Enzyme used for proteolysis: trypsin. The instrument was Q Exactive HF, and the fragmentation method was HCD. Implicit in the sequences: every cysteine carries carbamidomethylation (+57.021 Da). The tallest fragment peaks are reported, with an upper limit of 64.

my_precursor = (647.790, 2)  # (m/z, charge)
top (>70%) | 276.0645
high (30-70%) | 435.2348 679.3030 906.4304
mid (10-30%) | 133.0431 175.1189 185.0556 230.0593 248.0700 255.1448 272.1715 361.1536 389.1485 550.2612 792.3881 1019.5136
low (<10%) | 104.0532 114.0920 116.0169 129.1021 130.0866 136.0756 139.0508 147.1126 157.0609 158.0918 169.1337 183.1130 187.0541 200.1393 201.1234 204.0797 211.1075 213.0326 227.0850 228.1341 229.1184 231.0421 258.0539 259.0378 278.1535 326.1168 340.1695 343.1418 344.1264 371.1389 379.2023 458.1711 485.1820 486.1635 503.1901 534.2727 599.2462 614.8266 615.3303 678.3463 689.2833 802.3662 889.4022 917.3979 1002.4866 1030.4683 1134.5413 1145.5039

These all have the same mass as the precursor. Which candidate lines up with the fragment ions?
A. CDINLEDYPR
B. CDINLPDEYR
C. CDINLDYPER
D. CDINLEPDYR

A; CDINLEDYPR. b and y ions matched in the spectrum: 12 for A, 9 for B, 9 for C and 10 for D.

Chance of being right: 99%
Marked peaks: 133.04 a1; 136.08 imm Y; 158.09 y1-NH3; 175.12 y1; 200.14 internal-IN-CO; 201.12 internal-DI-CO; 228.13 internal-IN; 229.12 internal-DI; 248.07 a2; 255.14 y2-NH3; 258.05 b2-H2O; 272.17 y2; 276.06 b2; 361.15 a3; 371.14 b3-H2O; 389.15 b3; 435.23 y3; 485.18 b4-H2O; 486.16 b4-NH3; 503.19 b4; 550.26 y4; 599.25 b5-NH3; 679.30 y5; 792.39 y6; 889.40 y7-NH3; 906.43 y7; 1002.49 y8-NH3; 1019.51 y8; 1134.54 y9